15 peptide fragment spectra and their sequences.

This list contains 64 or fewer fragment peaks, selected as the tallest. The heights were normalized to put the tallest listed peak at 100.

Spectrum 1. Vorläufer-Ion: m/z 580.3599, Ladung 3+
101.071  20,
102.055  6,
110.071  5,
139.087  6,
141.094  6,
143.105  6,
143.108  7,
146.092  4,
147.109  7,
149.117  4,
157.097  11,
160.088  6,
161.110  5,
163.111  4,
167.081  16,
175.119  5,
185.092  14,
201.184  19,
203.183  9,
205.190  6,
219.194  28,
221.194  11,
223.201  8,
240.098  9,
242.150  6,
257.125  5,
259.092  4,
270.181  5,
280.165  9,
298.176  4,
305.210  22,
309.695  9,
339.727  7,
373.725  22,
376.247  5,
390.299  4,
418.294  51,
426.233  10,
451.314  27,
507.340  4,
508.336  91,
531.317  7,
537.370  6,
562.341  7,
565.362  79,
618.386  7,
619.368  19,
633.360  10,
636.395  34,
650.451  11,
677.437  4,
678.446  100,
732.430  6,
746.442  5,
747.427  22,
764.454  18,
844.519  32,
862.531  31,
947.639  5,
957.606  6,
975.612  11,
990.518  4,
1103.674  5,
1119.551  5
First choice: (+304.21)-IFLPSIQQGK(+304.21)
P(correct): 0.99
Protein's organism: Phaeodactylum tricornutum
Assigned peaks:
  678.45 b3
  508.34 y2
  565.36 b2
  418.29 b1
  636.40 y3
  844.52 b5-H2O
  862.53 b5
  451.31 y1
  747.43 y4-NH3
  305.21 intact tag
  101.07 Imm-Q
  619.37 y3-NH3
  764.45 y4
  167.08 int PS-H2O
  185.09 int PS
  650.45 a3
  157.10 int PS-CO
  975.61 b6
  426.23 int PSIQ
  280.17 int LPS-H2O
  531.32 y7²⁺
  618.39 y3-H2O
  242.15 int IQ
  537.37 a2
  957.61 b6-H2O
  1103.67 b7
  257.13 int QQ
  746.44 y4-H2O
  390.30 a1
  298.18 int LPS

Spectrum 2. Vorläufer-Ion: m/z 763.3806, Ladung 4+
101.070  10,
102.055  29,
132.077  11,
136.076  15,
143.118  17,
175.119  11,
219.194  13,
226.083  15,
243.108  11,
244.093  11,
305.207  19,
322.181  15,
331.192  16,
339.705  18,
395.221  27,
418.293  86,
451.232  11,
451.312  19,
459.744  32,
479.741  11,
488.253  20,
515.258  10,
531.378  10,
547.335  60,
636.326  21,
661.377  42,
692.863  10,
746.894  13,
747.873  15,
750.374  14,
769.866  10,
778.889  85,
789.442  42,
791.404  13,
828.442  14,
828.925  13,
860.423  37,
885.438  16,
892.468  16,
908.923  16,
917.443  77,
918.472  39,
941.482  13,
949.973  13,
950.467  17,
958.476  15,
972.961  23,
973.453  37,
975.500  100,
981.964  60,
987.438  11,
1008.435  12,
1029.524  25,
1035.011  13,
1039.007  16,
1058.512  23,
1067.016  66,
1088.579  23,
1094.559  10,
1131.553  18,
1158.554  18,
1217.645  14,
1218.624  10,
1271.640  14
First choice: (+304.21)-IENQEGLENYGDILEHTDAIM(+15.99)VAR
P(correct): 0.99
Protein's organism: Phaeodactylum tricornutum
Assigned peaks:
  975.50 b6
  418.29 b1
  778.89 y14²⁺
  917.44 y16²⁺
  1067.02 y19²⁺
  547.34 b2
  981.96 y17²⁺
  789.44 b4
  661.38 b3
  918.47 b5
  860.42 y15²⁺
  973.45 y17-NH3²⁺
  102.06 Imm-E
  1029.52 y9
  972.96 y17-H2O²⁺
  1058.51 y19-NH3²⁺
  1088.58 b7
  636.33 y11²⁺
  1158.55 y10
  1131.55 y20²⁺
  908.92 y16-NH3²⁺
  892.47 y8
  885.44 y16-CH4SO²⁺
  136.08 Imm-Y
  958.48 b6-NH3
  226.08 int EN-H2O
  750.37 y13²⁺
  1271.64 y11
  1217.65 b8
  1035.01 y19-CH4SO²⁺
  746.89 y14-CH4SO²⁺
  791.40 y7
  243.11 int NQ
  175.12 y1
  244.09 int EN
  515.26 y9²⁺
  101.07 Imm-Q
  1094.56 y10-CH4SO
  692.86 y12²⁺

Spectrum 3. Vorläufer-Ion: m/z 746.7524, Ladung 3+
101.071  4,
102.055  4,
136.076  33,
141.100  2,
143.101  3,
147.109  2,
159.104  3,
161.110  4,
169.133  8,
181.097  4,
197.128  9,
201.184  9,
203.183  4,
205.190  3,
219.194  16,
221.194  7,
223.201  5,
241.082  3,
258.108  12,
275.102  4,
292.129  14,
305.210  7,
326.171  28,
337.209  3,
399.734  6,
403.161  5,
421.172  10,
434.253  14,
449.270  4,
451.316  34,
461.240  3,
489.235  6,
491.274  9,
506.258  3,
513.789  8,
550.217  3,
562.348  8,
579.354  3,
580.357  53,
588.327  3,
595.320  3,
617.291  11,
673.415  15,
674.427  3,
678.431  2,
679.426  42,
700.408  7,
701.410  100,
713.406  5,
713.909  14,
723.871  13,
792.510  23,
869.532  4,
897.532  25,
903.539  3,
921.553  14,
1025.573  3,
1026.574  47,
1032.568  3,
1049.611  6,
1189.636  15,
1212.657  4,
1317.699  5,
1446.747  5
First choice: (+304.21)-EGPIPVEYQELVEK(+304.21)
P(correct): 0.99
Protein's organism: Phaeodactylum tricornutum
Assigned peaks:
  701.41 b4
  580.36 y2
  1026.57 b7
  679.43 y3
  451.32 y1
  136.08 Imm-Y
  326.17 int PVE
  897.53 b6
  792.51 y4
  1189.64 b8
  673.42 a4
  921.55 y5
  292.13 int YQ
  434.25 b1
  258.11 int QE
  617.29 int PVEYQ
  421.17 int EYQ
  491.27 b2
  197.13 int PV
  169.13 int PV-CO
  562.35 y2-H2O
  305.21 intact tag
  489.24 int PVEY
  1049.61 y6
  1446.75 b10
  1317.70 b9
  403.16 int EYQ-H2O
  101.07 Imm-Q
  102.06 Imm-E
  869.53 a6
  903.54 y5-H2O
  588.33 b3

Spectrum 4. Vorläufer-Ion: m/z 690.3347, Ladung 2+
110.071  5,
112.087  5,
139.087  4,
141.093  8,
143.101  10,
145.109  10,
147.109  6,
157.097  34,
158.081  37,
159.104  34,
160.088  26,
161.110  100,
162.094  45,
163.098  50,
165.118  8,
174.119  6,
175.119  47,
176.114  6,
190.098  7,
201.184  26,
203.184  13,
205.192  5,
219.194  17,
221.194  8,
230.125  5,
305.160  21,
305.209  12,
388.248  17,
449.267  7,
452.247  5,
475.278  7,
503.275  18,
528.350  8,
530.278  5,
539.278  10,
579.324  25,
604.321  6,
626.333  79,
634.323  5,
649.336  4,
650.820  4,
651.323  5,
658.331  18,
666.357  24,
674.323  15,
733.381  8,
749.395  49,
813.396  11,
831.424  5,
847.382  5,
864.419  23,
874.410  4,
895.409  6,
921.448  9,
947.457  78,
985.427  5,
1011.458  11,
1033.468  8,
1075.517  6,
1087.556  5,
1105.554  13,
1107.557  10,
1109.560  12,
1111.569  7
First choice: (+304.21)-M(+15.99)DM(+15.99)SGTVFR
P(correct): 0.90
Protein's organism: Phaeodactylum tricornutum
Assigned peaks:
  749.40 y7-CH4SO
  175.12 y1
  579.32 y5
  666.36 y6
  864.42 y8-CH4SO
  305.16 y2-NH3
  503.28 b2-CH4SO
  658.33 p-CH4SO²⁺
  813.40 y7
  539.28 a2
  895.41 b6-CH4SO
  112.09 Imm-R-NH3
  452.25 b1
  649.34 y6-NH3

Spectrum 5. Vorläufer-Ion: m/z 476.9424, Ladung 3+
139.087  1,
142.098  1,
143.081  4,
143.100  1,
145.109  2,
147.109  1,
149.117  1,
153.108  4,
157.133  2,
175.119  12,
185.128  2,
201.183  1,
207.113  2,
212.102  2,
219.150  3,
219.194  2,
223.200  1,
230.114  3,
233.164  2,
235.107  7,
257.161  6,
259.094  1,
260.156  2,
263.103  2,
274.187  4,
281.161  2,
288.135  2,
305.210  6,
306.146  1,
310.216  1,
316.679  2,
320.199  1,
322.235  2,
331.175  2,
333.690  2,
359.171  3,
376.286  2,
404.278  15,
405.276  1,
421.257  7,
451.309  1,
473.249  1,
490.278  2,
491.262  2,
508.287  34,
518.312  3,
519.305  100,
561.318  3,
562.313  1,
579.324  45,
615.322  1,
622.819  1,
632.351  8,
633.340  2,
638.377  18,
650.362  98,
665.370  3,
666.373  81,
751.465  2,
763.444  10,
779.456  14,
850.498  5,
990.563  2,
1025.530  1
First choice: (+304.21)-VDFIAASFVR
P(correct): 0.99
Assigned peaks:
  519.31 b2
  650.36 y6
  666.37 b3
  579.32 y5
  508.29 y4
  638.38 a3
  404.28 b1
  779.46 b4
  175.12 y1
  763.44 y7
  632.35 y6-H2O
  235.11 int SF
  421.26 y3
  305.21 intact tag
  257.16 y2-NH3
  850.50 b5
  274.19 y2
  143.08 int AA
  561.32 y5-H2O
  230.11 int AAS
  633.34 y6-NH3
  376.29 a1
  288.14 int ASF-H2O
  990.56 b7-H2O
  157.13 int IA-CO
  316.68 y6-H2O²⁺
  751.47 a4
  207.11 int SF-CO
  212.10 int AAS-H2O
  491.26 y4-NH3
  263.10 int DF
  490.28 y4-H2O
  281.16 y5-H2O²⁺
  185.13 int IA
  1025.53 y9
  306.15 int ASF

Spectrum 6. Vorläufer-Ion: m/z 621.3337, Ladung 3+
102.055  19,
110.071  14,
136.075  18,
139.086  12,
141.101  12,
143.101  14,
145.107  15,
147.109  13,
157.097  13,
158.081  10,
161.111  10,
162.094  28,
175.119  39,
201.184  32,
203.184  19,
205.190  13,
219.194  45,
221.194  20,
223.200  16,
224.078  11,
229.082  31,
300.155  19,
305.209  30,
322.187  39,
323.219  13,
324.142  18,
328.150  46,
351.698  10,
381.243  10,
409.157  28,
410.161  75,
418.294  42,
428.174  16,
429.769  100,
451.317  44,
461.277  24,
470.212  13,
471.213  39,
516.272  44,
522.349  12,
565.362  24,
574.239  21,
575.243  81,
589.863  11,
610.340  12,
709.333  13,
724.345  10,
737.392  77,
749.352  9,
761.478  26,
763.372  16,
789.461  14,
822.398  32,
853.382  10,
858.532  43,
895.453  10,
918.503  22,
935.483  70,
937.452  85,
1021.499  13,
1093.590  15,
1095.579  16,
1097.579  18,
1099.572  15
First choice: (+42.01)-GEVIDFTEAPPVGGK(+304.21)
P(correct): 0.90
Protein's organism: Phaeodactylum tricornutum
Assigned peaks:
  429.77 y6²⁺
  328.15 b3
  451.32 y1
  858.53 y6
  229.08 b2
  305.21 intact tag
  761.48 y5
  565.36 y3
  300.16 a3
  102.06 Imm-E
  381.24 y5²⁺

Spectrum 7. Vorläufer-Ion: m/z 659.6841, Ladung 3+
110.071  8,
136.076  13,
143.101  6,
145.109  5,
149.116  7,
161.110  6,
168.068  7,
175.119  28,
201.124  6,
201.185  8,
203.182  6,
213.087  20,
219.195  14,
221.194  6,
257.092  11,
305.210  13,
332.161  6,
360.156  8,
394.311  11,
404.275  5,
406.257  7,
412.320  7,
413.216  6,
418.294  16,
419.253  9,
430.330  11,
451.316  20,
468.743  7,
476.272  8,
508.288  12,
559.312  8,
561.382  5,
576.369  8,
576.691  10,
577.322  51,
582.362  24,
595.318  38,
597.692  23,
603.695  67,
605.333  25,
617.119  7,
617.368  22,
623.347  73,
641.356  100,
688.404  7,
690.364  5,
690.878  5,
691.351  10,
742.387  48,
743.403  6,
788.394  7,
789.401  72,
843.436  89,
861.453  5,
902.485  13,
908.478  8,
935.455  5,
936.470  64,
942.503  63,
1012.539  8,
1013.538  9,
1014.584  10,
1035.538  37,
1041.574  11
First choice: (+304.21)-NGTPDFVVTFSSFVR
P(correct): 0.99
Protein's organism: Phaeodactylum tricornutum
Assigned peaks:
  843.44 y7
  789.40 b5
  936.47 b6
  942.50 y8
  577.32 b3
  742.39 y6
  595.32 y5
  1035.54 b7
  175.12 y1
  213.09 int PD
  305.21 intact tag
  508.29 y4
  1041.57 y9
  419.25 b1
  908.48 a6
  360.16 int PDF
  476.27 b2
  559.31 b3-H2O
  201.12 int VT
  413.22 y7-H2O²⁺

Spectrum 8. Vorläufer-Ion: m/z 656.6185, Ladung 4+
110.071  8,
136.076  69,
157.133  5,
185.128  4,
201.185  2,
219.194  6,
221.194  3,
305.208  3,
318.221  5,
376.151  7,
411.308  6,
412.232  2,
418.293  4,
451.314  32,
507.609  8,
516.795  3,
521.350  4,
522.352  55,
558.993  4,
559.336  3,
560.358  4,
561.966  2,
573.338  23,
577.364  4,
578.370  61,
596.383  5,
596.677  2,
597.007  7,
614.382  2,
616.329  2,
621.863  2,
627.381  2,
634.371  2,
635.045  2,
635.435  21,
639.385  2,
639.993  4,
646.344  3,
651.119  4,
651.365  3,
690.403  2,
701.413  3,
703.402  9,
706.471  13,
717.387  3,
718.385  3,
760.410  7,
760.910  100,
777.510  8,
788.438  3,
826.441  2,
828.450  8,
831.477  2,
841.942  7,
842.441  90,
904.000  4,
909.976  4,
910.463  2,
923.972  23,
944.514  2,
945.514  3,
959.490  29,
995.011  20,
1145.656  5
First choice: (+304.21)-NRPVFNLPYDYYAAIAK(+304.21)
P(correct): 0.99
Protein's organism: Phaeodactylum tricornutum
Assigned peaks:
  760.91 b10²⁺
  842.44 b11²⁺
  136.08 Imm-Y
  522.35 y2
  451.31 y1
  959.49 b13²⁺
  573.34 b7²⁺
  923.97 b12²⁺
  635.44 y3
  995.01 b14²⁺
  706.47 y4
  703.40 b9²⁺
  777.51 y5
  376.15 int PYD
  157.13 int AI-CO
  1145.66 b7
  318.22 y3²⁺
  185.13 int AI
  516.80 b6²⁺
  621.86 b8²⁺

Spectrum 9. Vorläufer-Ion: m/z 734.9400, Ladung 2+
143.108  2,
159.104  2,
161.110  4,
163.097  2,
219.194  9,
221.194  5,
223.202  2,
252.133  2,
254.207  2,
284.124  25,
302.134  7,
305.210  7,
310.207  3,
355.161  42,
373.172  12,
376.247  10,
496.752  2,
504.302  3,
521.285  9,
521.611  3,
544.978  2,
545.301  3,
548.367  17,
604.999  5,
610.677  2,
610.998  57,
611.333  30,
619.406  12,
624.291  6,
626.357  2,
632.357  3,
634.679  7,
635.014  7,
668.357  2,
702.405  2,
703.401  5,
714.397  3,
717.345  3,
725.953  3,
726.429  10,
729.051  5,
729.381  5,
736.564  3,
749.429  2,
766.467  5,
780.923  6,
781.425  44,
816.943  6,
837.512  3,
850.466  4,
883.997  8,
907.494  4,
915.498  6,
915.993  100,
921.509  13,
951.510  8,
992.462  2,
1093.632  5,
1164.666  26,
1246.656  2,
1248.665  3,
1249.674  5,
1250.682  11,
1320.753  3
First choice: (+304.21)-AQQAFAPK(+304.21)
P(correct): 0.90
Protein's organism: Phaeodactylum tricornutum
Assigned peaks:
  548.37 y2
  921.51 b6
  619.41 y3
  726.43 p-NH3²⁺
  376.25 b1
  305.21 intact tag
  1093.63 y7
  703.40 b4
  766.47 y4
  850.47 b5
  837.51 y5
  632.36 b3
  504.30 b2

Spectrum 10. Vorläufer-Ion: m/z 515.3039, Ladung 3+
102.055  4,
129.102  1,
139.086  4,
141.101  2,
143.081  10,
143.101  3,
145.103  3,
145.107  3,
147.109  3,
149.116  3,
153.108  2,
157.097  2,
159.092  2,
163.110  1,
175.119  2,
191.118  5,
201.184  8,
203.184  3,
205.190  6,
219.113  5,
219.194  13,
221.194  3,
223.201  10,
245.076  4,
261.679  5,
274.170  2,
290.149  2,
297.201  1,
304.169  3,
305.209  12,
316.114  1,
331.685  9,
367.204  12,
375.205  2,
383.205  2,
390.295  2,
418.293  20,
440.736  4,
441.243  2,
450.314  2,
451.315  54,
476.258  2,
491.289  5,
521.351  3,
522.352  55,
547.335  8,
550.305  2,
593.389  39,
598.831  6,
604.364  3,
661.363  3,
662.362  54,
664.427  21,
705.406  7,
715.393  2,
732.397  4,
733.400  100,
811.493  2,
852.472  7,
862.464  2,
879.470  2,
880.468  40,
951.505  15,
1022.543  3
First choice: (+304.21)-IEDAFAAAK(+304.21)
P(correct): 0.99
Protein's organism: Phaeodactylum tricornutum
Assigned peaks:
  733.40 b4
  522.35 y2
  451.32 y1
  662.36 b3
  880.47 b5
  593.39 y3
  664.43 y4
  418.29 b1
  951.51 b6
  305.21 intact tag
  143.08 int AA
  547.34 b2
  705.41 a4
  852.47 a5
  261.68 y2²⁺
  191.12 int AF-CO
  219.11 int AF
  245.08 int ED
  102.06 Imm-E
  1022.54 b7
  390.30 a1
  715.39 b4-H2O
  811.49 y5
  862.46 b5-H2O
  290.15 int AFA
  316.11 int EDA
  297.20 y3²⁺

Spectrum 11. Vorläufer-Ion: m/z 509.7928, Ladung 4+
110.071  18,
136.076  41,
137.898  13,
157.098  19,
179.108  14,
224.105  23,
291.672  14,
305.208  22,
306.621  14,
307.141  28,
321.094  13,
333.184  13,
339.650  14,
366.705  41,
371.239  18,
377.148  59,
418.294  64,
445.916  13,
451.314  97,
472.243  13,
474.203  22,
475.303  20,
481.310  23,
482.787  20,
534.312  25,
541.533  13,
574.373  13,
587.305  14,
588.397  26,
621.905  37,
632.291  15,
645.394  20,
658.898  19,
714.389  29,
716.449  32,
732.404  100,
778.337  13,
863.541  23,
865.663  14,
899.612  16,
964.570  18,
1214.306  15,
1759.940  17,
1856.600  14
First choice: (+304.21)-LLGGAFTPSGVPTYPVR
P(correct): 0.99
Protein's organism: Phaeodactylum tricornutum
Assigned peaks:
  732.40 y6
  418.29 b1
  366.71 y6²⁺
  136.08 Imm-Y
  716.45 b5
  714.39 y6-H2O
  588.40 b3
  534.31 y4
  863.54 b6
  371.24 y3
  964.57 b7

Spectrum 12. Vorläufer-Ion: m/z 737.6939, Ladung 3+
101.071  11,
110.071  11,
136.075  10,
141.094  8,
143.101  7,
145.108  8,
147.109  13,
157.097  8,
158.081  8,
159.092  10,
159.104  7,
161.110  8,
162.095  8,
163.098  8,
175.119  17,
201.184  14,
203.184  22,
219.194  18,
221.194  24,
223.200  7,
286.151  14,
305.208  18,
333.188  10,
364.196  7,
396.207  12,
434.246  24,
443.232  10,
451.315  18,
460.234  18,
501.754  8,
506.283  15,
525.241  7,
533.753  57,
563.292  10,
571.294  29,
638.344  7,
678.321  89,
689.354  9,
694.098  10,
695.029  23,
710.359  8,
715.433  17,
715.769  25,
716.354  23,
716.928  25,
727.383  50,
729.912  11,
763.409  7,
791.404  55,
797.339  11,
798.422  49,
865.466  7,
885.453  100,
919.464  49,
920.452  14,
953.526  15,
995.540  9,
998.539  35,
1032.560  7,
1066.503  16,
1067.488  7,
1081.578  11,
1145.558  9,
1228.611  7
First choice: (+304.21)-EEDIQM(+15.99)M(+15.99)LSAGVHTGTR
P(correct): 0.99
Protein's organism: Phaeodactylum tricornutum
Assigned peaks:
  885.45 y9
  678.32 b3
  791.40 b4
  727.38 y7
  919.46 b5
  798.42 y8
  998.54 y10
  571.29 y5
  175.12 y1
  1066.50 b6
  286.15 y5²⁺
  110.07 Imm-H
  101.07 Imm-Q
  1081.58 y11-CH4SO
  443.23 y9²⁺
  333.19 y3
  563.29 b2
  157.10 int GV
  710.36 y7-NH3
  763.41 a4
  1228.61 y12-CH4SO
  364.20 y7²⁺

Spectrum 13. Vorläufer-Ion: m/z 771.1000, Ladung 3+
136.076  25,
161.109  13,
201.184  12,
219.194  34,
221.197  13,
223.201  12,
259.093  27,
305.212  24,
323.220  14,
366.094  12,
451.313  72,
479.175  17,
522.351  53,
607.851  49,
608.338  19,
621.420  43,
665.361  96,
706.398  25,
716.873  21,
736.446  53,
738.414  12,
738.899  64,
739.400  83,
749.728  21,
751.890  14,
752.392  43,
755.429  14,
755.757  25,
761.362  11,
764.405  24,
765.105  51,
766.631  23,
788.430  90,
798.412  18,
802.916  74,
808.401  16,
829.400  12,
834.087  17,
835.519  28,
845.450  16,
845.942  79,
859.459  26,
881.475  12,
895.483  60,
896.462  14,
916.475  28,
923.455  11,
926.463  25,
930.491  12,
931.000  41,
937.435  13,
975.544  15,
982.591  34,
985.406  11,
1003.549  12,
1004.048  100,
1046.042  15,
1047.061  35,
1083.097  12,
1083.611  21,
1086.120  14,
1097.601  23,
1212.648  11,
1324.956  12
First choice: (+304.21)-K(+304.21)NTFDDFVDVAK(+304.21)
P(correct): 0.99
Protein's organism: Phaeodactylum tricornutum
Assigned peaks:
  665.36 b6²⁺
  788.43 b8²⁺
  739.40 b7²⁺ M+1
  845.94 b9²⁺
  451.31 y1
  738.90 b7²⁺
  895.48 b10²⁺
  736.45 y4
  522.35 y2
  765.11 p-H2O³⁺
  607.85 b5²⁺
  621.42 y3
  931.00 b11²⁺
  982.59 y6
  835.52 y5
  305.21 intact tag
  1097.60 y7
  479.18 int TFDD
  1212.65 y8

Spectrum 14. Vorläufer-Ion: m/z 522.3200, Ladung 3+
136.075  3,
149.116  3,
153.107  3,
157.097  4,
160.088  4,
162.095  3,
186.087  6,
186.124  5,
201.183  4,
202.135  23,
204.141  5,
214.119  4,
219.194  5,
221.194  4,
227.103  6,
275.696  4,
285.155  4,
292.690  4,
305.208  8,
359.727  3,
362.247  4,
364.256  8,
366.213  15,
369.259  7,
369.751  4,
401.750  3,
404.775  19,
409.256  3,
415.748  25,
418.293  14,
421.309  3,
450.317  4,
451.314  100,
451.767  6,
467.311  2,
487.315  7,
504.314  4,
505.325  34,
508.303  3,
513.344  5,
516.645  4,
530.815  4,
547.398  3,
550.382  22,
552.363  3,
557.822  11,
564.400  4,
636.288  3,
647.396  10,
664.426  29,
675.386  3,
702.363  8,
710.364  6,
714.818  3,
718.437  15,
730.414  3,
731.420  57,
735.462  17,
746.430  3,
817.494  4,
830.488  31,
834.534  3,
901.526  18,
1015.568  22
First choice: (+304.21)-LSPEVANVK(+304.21)
P(correct): 0.99
Protein's organism: Phaeodactylum tricornutum
Assigned peaks:
  451.31 y1
  731.42 b4
  505.33 b2
  830.49 b5
  664.43 y3
  1015.57 b7
  550.38 y2
  901.53 b6
  735.46 y4
  718.44 y4-NH3
  418.29 b1
  647.40 y3-NH3
  487.32 b2-H2O
  186.09 int AN
  227.10 int PE
  186.12 int NV-CO
  516.65 p-NH3³⁺
  285.16 int VAN
  530.82 y7²⁺
  275.70 y2²⁺
  214.12 int NV
  834.53 y5
  409.26 y5-NH3²⁺

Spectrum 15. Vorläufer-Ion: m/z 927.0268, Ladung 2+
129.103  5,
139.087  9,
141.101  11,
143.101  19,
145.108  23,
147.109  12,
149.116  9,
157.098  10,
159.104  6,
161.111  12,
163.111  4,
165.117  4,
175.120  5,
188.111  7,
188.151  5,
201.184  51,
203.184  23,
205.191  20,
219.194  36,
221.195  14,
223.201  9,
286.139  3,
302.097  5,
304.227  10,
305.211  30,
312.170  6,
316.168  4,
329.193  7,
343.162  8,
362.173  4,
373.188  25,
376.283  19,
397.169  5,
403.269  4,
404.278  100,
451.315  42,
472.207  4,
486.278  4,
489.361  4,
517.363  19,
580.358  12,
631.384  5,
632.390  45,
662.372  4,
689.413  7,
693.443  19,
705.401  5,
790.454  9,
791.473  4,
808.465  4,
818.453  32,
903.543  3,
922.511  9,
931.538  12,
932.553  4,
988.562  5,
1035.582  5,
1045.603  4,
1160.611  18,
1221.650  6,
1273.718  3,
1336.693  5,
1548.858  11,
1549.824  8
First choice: (+304.21)-VLDGELGGDLEK(+304.21)
P(correct): 0.99
Protein's organism: Phaeodactylum tricornutum
Assigned peaks:
  404.28 b1
  632.39 b3
  451.32 y1
  818.45 b5
  305.21 intact tag
  376.28 a1
  693.44 y3
  517.36 b2
  1160.61 b9
  580.36 y2
  931.54 b6
  790.45 y4-H2O
  922.51 y6
  343.16 int LGGD
  689.41 b4
  1221.65 y9
  302.10 int DGE
  1035.58 y7
  1336.69 y10
  988.56 b7
  808.47 y4
  1045.60 b8
  489.36 a2
  1273.72 b10
  286.14 int LDG
  903.54 a6

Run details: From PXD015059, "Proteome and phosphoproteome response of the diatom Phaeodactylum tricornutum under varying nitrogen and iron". The sample is from Phaeodactylum tricornutum. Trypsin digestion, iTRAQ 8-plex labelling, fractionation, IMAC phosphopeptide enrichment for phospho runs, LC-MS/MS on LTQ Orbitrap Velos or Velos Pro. The peptides result from digestion with trypsin. Recorded on LTQ Orbitrap Velos.